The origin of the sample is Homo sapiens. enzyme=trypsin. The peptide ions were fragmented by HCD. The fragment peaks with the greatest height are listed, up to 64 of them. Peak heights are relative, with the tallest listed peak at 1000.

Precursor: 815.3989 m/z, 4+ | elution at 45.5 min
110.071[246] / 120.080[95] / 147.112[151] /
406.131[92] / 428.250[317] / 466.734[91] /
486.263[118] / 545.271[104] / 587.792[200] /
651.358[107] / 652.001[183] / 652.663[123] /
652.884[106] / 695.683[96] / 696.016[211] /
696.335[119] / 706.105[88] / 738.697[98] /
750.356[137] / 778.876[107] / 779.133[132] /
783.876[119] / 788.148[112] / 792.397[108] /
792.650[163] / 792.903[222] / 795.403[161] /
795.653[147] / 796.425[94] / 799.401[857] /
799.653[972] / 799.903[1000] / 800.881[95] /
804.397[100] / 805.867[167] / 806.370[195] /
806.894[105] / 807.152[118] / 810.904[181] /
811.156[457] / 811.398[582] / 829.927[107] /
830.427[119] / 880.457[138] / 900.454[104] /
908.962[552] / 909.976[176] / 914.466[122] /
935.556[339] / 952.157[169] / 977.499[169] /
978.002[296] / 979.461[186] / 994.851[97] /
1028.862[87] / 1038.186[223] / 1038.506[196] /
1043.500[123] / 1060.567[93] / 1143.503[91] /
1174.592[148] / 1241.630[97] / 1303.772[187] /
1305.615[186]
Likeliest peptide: M(ox)EEIGRISIEMHGTLEDQLSHLRQYEK [99%]
PTMs: oxidation on M1
Chemical formula: C138H224N40O47S2
Precursor error: -4.4 ppm
From protein: Alpha-actinin-1 (ACTN1, P12814)
Residues: 650-676
Ions assigned:
- 147.11: y1 +K
- 1060.57: y8
- 651.36: y10²⁺ +QL
- 829.93: y13²⁺ +LED
- 880.46: y14²⁺ +T
- 908.96: y15²⁺ +G
- 977.50: y16²⁺ +H
- 652.00: y16³⁺
- 695.68: y17³⁺ +M
- 738.70: y18³⁺ +E
- 994.85: y25³⁺
- 406.13: b3 +M(ox)EE
- 466.73: b8²⁺
- 1174.59: b10 +IE
- 587.79: b10²⁺
- 1305.62: b11 +M
- 750.36: b13²⁺ +HG
- 800.88: b14²⁺ +T
- 979.46: b17²⁺ +LED
- 1043.50: b18²⁺ +Q
- 1038.19: b26³⁺
- 900.45: y15-NH3²⁺
- 1241.63: b11-CH4SO
- 810.90: p-H2O⁴⁺
- 811.16: p-NH3⁴⁺
- 110.07: imm(H)
- 696.02: y17³⁺+i
- 830.43: y13²⁺+i
- 978.00: y16²⁺+i